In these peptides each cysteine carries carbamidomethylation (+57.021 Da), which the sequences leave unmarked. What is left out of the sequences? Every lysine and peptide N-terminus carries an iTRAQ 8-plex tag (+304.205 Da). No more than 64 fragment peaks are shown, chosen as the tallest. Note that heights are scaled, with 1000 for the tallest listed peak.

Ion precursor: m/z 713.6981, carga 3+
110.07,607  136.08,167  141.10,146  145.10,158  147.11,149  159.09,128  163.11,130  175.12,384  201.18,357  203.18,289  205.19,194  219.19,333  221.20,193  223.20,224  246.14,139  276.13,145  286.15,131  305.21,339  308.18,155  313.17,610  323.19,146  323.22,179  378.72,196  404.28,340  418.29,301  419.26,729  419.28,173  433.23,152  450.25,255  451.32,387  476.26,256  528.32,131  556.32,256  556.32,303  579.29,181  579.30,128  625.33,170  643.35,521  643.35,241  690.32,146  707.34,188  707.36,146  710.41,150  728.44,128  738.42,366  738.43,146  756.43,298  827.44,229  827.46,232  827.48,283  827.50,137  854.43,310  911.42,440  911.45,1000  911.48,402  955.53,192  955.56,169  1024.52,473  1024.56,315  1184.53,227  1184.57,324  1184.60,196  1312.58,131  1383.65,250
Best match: NHSLAQCLGFQEFQR (0.99)
Elemental formula: C86[13C]7H143N28[15N]O27S; Explained intensity: 52%; Bonds covered: 13 of 14; Protein match: Spectrin beta chain (SPTB, A0ABI8ABE0); Residues: 1161-1175; Taxon: Felis catus; Measured neutral mass: 2138.072 Da; Stretches of unproven order: F13-Q14
Peak labels: 110.07 = immonium H, 175.12 = y1, 276.13 = int. FQ, 286.15 = y2-NH3, 305.21 = tag ion, 313.17 = b3-H2O^2+, 378.72 = b4^2+, 419.26 = b1, 433.23 = y3-NH3, 450.25 = y3, 528.32 = a2, 556.32 = b2, 579.29 = y4, 625.33 = b3-H2O, 643.35 = b3, 690.32 = y5-NH3, 707.34 = y5, 728.44 = a4, 738.42 = b4-H2O, 756.43 = b4, 827.46 = b5, 854.43 = y6, 911.45 = y7, 955.53 = b6, 1024.52 = y8, 1184.57 = y9, 1312.58 = y10, 1383.65 = y11

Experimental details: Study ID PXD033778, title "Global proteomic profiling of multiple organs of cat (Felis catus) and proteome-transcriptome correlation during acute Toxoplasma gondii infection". The biological material was derived from Felis catus. Digestion: trypsin. Measurements were performed with TripleTOF 5600 as the instrument.